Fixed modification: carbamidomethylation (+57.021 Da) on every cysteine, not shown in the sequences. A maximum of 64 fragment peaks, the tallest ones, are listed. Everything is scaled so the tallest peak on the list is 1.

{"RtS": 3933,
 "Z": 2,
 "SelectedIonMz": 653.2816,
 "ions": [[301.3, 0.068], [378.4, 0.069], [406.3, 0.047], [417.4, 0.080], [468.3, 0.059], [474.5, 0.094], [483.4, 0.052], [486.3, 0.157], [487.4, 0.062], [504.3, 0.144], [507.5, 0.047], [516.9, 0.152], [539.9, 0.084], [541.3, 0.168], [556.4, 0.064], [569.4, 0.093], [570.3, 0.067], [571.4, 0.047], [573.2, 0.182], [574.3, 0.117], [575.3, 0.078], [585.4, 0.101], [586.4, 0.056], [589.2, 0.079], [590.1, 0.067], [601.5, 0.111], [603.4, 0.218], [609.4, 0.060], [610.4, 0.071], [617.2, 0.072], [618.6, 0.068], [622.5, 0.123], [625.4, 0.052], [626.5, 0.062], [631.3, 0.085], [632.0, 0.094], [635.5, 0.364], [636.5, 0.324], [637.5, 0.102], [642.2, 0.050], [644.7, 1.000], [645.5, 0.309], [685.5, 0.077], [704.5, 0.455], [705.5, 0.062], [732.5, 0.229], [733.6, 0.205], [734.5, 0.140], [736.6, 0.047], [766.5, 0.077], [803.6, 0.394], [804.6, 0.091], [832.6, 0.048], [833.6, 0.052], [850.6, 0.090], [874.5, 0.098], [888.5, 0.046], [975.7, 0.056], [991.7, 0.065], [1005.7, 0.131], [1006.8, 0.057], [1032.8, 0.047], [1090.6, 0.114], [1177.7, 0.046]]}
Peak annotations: 406.3: y3+, 569.4: y4+, 732.5: y5+, 417.4: y6++, 644.7: parent-H2O++
Shortlist:
1. AQDSATYYCAR	0.95
Formula: C54H80N16O20S
Monoisotopic mass: 1304.5456 Da
Matched intensity: 18%
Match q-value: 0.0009
Precursor neutral mass: 1304.549 Da

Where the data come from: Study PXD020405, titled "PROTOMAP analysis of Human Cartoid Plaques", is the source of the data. The sample was prepared from Homo sapiens. Conditions of this sample: material: carotid atherosclerotic plaque tissue; clinical group: carotid atherosclerosis; method: SDS-PAGE in-gel tryptic digest, label-free LC-MS/MS; fraction: gel band 11. Proteins were subjected to digestion with trypsin. Precursors were fragmented using CID. The fragment scans are low resolution (about ±0.5 m/z).